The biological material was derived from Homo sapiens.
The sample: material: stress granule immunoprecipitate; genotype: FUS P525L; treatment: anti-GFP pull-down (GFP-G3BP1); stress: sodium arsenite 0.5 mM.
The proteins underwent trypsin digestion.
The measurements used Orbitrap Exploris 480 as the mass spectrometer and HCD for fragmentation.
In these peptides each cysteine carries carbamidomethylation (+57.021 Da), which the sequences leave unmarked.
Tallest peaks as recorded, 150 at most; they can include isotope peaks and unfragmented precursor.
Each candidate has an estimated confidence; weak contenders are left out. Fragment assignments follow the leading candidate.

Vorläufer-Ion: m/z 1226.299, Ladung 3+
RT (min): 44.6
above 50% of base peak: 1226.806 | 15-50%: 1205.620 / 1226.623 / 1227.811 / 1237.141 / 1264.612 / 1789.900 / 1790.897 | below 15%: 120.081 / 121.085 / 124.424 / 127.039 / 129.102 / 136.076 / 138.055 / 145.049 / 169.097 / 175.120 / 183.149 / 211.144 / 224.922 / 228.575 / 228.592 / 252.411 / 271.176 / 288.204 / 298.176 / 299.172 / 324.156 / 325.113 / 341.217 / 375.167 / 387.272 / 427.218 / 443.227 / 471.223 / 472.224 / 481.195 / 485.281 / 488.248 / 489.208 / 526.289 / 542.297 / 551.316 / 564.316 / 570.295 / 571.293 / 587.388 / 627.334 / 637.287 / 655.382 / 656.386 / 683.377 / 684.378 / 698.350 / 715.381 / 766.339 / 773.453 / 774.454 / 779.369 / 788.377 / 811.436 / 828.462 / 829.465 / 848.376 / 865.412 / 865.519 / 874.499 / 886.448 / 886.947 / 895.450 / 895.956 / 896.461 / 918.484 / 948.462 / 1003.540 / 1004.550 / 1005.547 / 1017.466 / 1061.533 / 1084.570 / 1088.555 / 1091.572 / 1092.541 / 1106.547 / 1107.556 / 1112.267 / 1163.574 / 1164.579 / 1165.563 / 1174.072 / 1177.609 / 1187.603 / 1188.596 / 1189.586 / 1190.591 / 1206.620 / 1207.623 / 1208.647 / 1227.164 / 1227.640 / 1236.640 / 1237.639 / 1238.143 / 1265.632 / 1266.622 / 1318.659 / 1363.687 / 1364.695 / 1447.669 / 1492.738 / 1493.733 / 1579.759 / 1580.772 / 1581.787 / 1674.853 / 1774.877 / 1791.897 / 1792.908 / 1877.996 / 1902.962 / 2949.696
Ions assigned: 120.08 immonium F, 136.08 immonium Y, 175.12 y1, 183.15 internal-IP-CO, 211.14 internal-IP, 271.18 y2-NH3, 288.20 y2, 298.18 internal-PLS, 324.16 internal-PPE, 341.22 b3, 375.17 internal-PNY, 387.27 y3, 427.22 internal-PLSE, 471.22 internal-PPEF, 472.22 internal-PPEF isotope, 488.25 internal-PNYI, 489.21 internal-NPNY, 526.29 internal-PLSEV, 570.30 internal-PPEFV, 571.29 internal-PPEFV isotope, 587.39 y5, 627.33 internal-PLSEVT, 683.38 internal-PPEFVI, 684.38 internal-PPEFVI isotope, 698.35 b6-NH3, 715.38 b6, 766.34 internal-PNYIYD, 773.45 y7, 774.45 y7 isotope, 811.44 b7-NH3, 828.46 b7, 829.47 b7 isotope, 874.50 y8, 886.45 y16-H2O 2+, 886.95 y16-H2O 2+ isotope, 895.45 y16 2+, 895.96 y16 2+ isotope, 896.46 y16 2+ 2nd isotope, 1003.54 y9, 1004.55 y9 isotope, 1005.55 y9 2nd isotope, 1088.56 b9-H2O, 1106.55 b9, 1107.56 b9 isotope, 1163.57 y10, 1164.58 y10 isotope, 1187.60 b10-H2O, 1188.60 b10-NH3, 1205.62 b10, 1206.62 b10 isotope, 1207.62 b10 2nd isotope, 1236.64 y22 2+, 1237.14 y22 2+ isotope, 1237.64 y22 2+ 2nd isotope, 1238.14 y22 2+ 3rd isotope, 1264.61 y11, 1363.69 y12, 1364.70 y12 isotope, 1492.74 y13, 1493.73 y13 isotope, 1579.76 y14, 1580.77 y14 isotope, 1581.79 y14 2nd isotope, 1674.85 y15-H2O, 1789.90 y16, 1790.90 y16 isotope, 1791.90 y16 2nd isotope, 1792.91 y16 3rd isotope, 1902.96 y17
Likeliest peptide: LLNPNYIYDVPPEFVIPLSEVTCETGETVVLR (prob. 0.99)
Bonds covered: 19 of 31
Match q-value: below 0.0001
Observed mass: 3675.875 Da